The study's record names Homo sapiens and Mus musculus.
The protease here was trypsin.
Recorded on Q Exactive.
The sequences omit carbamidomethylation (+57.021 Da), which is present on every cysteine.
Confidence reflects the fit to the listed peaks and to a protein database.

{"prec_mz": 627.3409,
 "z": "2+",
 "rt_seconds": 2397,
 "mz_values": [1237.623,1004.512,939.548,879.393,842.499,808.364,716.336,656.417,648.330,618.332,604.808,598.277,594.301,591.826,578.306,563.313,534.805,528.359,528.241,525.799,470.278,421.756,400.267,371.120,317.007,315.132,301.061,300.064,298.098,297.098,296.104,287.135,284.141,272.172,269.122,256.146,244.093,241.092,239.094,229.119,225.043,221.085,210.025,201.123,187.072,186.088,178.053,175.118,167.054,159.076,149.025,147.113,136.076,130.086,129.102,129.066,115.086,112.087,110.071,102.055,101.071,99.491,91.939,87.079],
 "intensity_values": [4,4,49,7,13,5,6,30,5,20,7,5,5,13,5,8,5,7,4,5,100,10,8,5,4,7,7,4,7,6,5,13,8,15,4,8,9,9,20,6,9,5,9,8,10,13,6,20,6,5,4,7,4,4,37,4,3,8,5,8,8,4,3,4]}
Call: AGGEPWGAKKPR (99%)
Chemical formula: C56H88N18O15; Calculated mass: 1252.6677 Da; Precursor error: -0.3 ppm; Backbone bonds with an ion: 10 of 11; Measured neutral mass: 1252.667 Da; Order not shown by the fragments: G7-A8
Peaks accounted for: 175.118 (y1), 272.172 (y2), 400.267 (y3), 528.359 (y4), 656.417 (y6), 842.499 (y7), 421.756 (y7^2+), 939.548 (y8), 470.278 (y8^2+), 534.805 (y9^2+), 563.313 (y10^2+), 591.826 (y11^2+), 129.066 (b2), 186.088 (b3), 315.132 (b4), 525.799 (y9-H2O^2+), 101.071 (a2), 287.135 (a4), 618.332 (p-H2O^2+), 159.076 (internal-GE-CO), 187.072 (internal-GE), 244.093 (internal-GGE), 256.146 (internal-PW-CO), 284.141 (internal-PW), 102.055 (Imm-E), 112.087 (Imm-R-NH3)